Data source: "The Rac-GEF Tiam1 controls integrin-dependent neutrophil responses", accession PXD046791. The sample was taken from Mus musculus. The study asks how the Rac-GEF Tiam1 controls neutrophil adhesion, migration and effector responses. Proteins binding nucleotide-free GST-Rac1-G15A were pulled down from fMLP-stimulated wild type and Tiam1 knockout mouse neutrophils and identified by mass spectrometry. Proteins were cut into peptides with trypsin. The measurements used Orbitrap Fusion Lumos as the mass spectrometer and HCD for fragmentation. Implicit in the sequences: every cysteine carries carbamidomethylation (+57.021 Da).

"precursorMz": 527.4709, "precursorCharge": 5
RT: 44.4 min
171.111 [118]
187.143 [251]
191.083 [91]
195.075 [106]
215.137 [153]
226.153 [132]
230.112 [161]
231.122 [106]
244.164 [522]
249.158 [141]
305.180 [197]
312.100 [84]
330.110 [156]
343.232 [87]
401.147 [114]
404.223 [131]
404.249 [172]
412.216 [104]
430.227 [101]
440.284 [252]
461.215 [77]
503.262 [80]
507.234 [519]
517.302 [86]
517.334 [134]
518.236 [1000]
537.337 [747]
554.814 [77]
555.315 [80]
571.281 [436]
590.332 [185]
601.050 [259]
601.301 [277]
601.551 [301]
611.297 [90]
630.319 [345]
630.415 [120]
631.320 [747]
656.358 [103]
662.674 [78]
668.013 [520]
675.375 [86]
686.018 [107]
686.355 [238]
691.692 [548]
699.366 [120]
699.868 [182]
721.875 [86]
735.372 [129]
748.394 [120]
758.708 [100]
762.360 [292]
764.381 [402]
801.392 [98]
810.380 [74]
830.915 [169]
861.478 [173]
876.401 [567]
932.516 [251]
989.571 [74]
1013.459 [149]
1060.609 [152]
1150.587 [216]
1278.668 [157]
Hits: {"LTQSM(+15.99)AIIRYIADKHNMLGGCPK": "almost certain"}
Modifications: oxidation on M5 | Formula: C113H189N33O33S3 | Calculated monoisotopic mass: 2632.3288 Da | Share of listed intensity explained: 44% | Bonds covered: 12 of 22 | Protein: Glutathione S-transferase class-mu 26 kDa isozyme (P08515) | Organism: Schistosoma japonicum | Neutral mass: 2632.318 Da | Stretches of unproven order: L1-T2, A6-D13, G20-C21, P22-K23
What each peak is: 171.111: internal LG, 187.143: a2, 215.137: b2, 226.153: y2-H2O, 230.112: internal TQ, 244.164: y2, 412.216: b4-H2O, 430.227: b4, 461.215: y4, 507.234: y9²⁺, 518.236: y5, 571.281: y10²⁺, 631.320: y6, 686.355: y18³⁺, 735.372: y19³⁺, 762.360: y7, 764.381: y20³⁺, 876.401: y8, 1013.459: y9